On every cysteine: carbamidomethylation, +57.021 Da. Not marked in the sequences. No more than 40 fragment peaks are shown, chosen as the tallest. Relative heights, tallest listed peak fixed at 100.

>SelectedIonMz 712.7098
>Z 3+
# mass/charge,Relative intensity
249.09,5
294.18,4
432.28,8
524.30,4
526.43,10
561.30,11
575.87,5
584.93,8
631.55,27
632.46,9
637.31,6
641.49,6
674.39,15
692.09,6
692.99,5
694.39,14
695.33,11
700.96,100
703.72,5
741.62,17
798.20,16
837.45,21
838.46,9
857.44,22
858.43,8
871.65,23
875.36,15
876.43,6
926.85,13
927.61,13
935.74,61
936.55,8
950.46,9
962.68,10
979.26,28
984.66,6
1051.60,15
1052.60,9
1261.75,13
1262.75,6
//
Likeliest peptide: [Acetyl]-HSQFIGYPITLYLEKER
Confidence: 0.45
Alternatives: [Acetyl]-HSQFLGYPITLYLEKER, 0.45
Interpreted peaks (best match): 935.74 is y15²⁺, 979.26 is y16²⁺, 631.55 is y10²⁺, 871.65 is y14²⁺, 857.44 is b7-H2O, 837.45 is y6, 741.62 is y12²⁺, 798.20 is y13²⁺, 875.36 is b7, 674.39 is y5, 1051.60 is y8, 694.39 is b6-H2O, 1261.75 is y10, 561.30 is y4, 526.43 is y8²⁺, 838.46 is y6 M+1, 1052.60 is y8 M+1, 950.46 is y7, 584.93 is b10-H2O²⁺, 432.28 is y3, 637.31 is b5-H2O, 876.43 is b7 M+1, 1262.75 is y10 M+1, 641.49 is b11-H2O²⁺, 249.09 is b2-H2O, 524.30 is b4-H2O

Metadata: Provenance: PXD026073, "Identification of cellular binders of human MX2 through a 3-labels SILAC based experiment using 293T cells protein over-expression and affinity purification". The sample was sourced from Homo sapiens. Experimental condition: strain: 293T; material: cell lysate; extract: streptavidin affinity purification. Enzyme used for proteolysis: trypsin. Instrument | LTQ Orbitrap Velos. Expect fragment mass errors of up to 0.5 m/z.